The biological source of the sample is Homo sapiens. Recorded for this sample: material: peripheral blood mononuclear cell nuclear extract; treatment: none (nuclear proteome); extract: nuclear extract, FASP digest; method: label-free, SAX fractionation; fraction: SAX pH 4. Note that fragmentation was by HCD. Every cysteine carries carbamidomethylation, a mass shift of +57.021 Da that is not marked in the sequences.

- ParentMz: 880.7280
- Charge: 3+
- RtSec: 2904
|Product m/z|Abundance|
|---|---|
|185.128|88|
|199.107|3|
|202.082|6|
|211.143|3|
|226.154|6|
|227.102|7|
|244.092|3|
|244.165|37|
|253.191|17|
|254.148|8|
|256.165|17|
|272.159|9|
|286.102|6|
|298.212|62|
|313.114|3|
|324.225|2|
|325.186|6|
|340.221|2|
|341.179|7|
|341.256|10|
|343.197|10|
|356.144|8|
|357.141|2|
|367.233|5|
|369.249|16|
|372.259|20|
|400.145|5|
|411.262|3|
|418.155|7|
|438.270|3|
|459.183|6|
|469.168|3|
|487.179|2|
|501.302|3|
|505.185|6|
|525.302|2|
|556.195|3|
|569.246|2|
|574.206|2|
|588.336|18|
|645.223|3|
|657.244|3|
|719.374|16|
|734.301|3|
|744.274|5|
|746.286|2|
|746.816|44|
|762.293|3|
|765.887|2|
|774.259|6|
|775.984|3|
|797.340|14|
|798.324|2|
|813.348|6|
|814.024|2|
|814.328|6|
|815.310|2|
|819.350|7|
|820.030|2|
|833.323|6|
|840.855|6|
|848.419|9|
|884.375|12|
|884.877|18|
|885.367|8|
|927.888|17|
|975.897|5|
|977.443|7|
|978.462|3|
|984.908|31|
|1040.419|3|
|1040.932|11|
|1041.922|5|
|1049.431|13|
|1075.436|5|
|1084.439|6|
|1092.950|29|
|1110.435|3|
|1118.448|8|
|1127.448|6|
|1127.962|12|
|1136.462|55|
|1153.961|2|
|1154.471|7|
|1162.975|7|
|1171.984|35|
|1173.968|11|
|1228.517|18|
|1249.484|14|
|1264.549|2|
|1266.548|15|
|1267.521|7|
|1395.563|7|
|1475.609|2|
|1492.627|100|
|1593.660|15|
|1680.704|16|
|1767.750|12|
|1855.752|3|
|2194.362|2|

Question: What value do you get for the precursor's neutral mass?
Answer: From (m/z − 1.00728) × 3 we get 2639.162 Da.

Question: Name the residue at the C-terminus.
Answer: Lysine (K).

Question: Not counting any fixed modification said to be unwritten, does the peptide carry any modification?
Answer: None.

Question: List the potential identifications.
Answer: LALASSENSSSTPEECEEMSEKPK
Confidence: very high

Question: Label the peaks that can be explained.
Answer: 1492.63 (y12), 185.13 (b2), 298.21 (b3), 1136.46 (y20(2+)), 746.82 (y12(2+)), 244.17 (y2), 1171.98 (y21(2+)), 984.91 (y17(2+)), 1092.95 (y19(2+)), 372.26 (y3), 884.88 (y15(2+) iso1), 588.34 (y5), 1228.52 (y22(2+)), 256.17 (internal ALA), 927.89 (y16(2+)), 1680.70 (y14), 719.37 (y6), 369.25 (b4), 1593.66 (y13), 797.34 (y13(2+)), 1049.43 (y18(2+)), 1767.75 (y15), 884.38 (y15(2+)), 341.26 (a4), 343.20 (internal ALAS), 848.42 (y7), 272.16 (internal LAS), 254.15 (internal LAS-H2O), 356.14 (internal PEE), 227.10 (internal PE), 819.35 (y22(3+)), 1162.98 (y21-H2O(2+)), 418.16 (internal SSEN), 1395.56 (y11), 840.86 (y14(2+)), 226.15 (y2-H2O), 1127.45 (y20-H2O(2+)), 774.26 (internal PEECEE), 202.08 (internal NS), 1084.44 (y19-NH3(2+)), 975.90 (y17-H2O(2+)), 501.30 (y4), 438.27 (b5-H2O), 1040.42 (y18-H2O(2+)), 199.11 (internal TP), 244.09 (internal EN), 1475.61 (y12-NH3), 525.30 (b6-H2O), 569.25 (y9(2+))